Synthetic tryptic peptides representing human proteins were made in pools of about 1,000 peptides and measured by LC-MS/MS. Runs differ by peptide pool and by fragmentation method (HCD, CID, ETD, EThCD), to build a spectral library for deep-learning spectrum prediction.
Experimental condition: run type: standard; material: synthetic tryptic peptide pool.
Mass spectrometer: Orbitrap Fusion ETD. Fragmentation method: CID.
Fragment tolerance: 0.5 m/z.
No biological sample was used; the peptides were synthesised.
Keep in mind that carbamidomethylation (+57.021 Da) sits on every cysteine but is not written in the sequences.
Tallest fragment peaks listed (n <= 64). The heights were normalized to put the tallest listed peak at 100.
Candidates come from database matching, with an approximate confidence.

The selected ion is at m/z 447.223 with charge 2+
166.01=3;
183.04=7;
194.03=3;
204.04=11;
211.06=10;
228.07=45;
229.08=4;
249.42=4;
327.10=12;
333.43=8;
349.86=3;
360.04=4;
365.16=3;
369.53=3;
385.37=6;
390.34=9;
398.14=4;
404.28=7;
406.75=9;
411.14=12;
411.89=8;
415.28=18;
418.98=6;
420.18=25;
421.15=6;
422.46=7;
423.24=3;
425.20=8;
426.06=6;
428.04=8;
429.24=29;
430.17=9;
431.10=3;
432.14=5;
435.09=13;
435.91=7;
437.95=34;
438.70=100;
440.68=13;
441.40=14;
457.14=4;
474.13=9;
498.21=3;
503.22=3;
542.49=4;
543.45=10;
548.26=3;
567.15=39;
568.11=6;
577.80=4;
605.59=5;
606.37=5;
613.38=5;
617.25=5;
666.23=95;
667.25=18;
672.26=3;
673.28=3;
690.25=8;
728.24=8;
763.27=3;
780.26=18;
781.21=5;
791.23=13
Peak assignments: 204.04 is y2, 420.18 is y4, 567.15 is y5, 666.23 is y6, 780.26 is y7, 228.07 is b2, 327.10 is b3, 474.13 is b4, 690.25 is b6, 763.27 is y7-NH3, 211.06 is b2-NH3, 457.14 is b4-NH3, 672.26 is b6-H2O, 673.28 is b6-NH3, 437.95 is p-H2O(2+), 421.15 is y4 iso1, 568.11 is y5 iso1, 667.25 is y6 iso1, 781.21 is y7 iso1
Proposed peptide: LNVM(+15.99)SEGK (99%)
Formula: C36H64N10O14S
Calculated monoisotopic mass: 892.4324 Da
Share of listed intensity explained: 46%
Cleavages seen: 5 of 7
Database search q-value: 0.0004
Neutral mass: 892.431 Da
Specificity: one end was not made by the enzyme
Order not fixed by the main ion series: S5-E6, G7-K8